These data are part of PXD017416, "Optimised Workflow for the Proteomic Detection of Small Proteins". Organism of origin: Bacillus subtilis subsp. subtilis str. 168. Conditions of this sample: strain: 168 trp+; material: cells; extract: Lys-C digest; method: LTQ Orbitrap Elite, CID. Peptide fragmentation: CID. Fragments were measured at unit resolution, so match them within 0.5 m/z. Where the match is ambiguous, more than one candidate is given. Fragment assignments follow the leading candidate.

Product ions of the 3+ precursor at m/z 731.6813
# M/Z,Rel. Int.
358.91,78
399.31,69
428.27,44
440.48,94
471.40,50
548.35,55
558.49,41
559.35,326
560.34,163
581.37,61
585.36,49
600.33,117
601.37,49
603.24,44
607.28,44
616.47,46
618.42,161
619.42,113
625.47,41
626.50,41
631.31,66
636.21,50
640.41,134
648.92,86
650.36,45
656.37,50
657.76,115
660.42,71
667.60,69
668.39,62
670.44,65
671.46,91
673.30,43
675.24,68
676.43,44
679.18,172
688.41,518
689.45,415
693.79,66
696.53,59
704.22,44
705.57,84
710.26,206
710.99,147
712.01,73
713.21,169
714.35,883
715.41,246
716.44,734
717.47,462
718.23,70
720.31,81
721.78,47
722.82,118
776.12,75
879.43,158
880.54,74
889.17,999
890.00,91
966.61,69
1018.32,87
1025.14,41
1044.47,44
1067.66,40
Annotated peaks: 548.35 [y6]; 716.44 [y8 +PA]; 879.43 [y9 +Y]; 440.48 [y9++]; 1067.66 [y11 +TS]; 776.12 [y15++]; 889.17 [y17++ +PE]; 688.41 [y20+++ +ASK]; 657.76 [b12++]; 399.31 [b4-H2O]; 648.92 [b12-H2O++]; 880.54 [y9 M+1]
First choice: [+43.0058]-SASKPEPKEETSYPASAAGDK (long shot, 25%); else SASK[+43.0058]PEPKEETSYPASAAGDK (long shot, 10%); else something else (likely, 65%)
The peaks do not settle the modification site.
Neutral mass: 2192.022 Da